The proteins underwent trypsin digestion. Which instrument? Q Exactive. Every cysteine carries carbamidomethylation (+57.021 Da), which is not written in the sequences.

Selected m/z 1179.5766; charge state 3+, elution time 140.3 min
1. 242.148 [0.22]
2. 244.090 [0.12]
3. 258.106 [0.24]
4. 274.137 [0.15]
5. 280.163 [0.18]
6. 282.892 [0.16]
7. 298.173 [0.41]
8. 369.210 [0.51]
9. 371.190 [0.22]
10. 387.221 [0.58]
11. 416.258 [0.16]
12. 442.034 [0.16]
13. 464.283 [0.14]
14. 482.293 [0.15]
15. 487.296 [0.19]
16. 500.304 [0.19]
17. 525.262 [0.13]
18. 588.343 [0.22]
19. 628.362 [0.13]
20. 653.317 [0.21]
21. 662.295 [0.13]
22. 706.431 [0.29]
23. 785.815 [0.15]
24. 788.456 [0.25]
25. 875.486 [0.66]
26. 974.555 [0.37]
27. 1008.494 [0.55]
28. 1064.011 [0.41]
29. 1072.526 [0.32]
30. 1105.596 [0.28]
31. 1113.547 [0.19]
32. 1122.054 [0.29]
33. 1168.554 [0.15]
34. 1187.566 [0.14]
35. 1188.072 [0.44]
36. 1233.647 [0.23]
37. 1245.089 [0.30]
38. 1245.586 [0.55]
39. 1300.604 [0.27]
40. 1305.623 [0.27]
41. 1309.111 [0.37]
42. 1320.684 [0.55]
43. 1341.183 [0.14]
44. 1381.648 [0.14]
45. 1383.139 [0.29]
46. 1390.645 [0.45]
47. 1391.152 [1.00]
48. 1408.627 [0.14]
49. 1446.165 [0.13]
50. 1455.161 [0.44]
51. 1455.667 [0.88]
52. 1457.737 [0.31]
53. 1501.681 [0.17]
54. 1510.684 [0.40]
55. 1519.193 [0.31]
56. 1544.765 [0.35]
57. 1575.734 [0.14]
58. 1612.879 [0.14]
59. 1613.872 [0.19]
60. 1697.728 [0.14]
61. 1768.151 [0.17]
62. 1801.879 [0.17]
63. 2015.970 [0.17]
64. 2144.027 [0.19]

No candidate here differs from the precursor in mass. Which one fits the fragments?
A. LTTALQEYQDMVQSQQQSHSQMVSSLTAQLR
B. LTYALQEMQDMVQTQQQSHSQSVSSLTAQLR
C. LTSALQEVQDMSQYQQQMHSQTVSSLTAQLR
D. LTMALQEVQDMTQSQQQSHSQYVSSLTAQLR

A. How many b and y ions does each candidate match? 26 for A, 7 for B, 6 for C and 6 for D.

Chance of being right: 99%
Interpreted peaks:
  416.258 y3 +QLR
  487.296 y4 +A
  588.343 y5 +T
  788.456 y7 +SL
  875.486 y8 +S
  974.555 y9 +V
  1105.596 y10 +M
  1233.647 y11 +Q
  1320.684 y12 +S
  1457.737 y13 +H
  1544.765 y14 +S
  2015.970 y18
  1008.494 y18 2+
  2144.027 y19 +Q
  1072.526 y19 2+
  1122.054 y20 2+ +V
  1187.566 y21 2+ +M
  1245.089 y22 2+ +D
  1309.111 y23 2+ +Q
  1390.645 y24 2+ +Y
  1455.161 y25 2+ +E
  1519.193 y26 2+ +Q
  1575.734 y27 2+ +L
  387.221 b4
  500.304 b5 +L
  628.362 b6 +Q
  1064.011 y19-NH3 2+
  1113.547 y20-NH3 2+
  1300.604 y23-NH3 2+
  1381.648 y24-H2O 2+
  1446.165 y25-H2O 2+
  1510.684 y26-NH3 2+
  298.173 b3-H2O
  369.210 b4-H2O
  482.293 b5-H2O
  242.148 internal LQ
  244.090 internal QD
  258.106 internal QE
  274.137 internal TTA
  371.190 internal LQE
  1245.586 y22 2+ isotope
  1391.152 y24 2+ isotope
  1455.667 y25 2+ isotope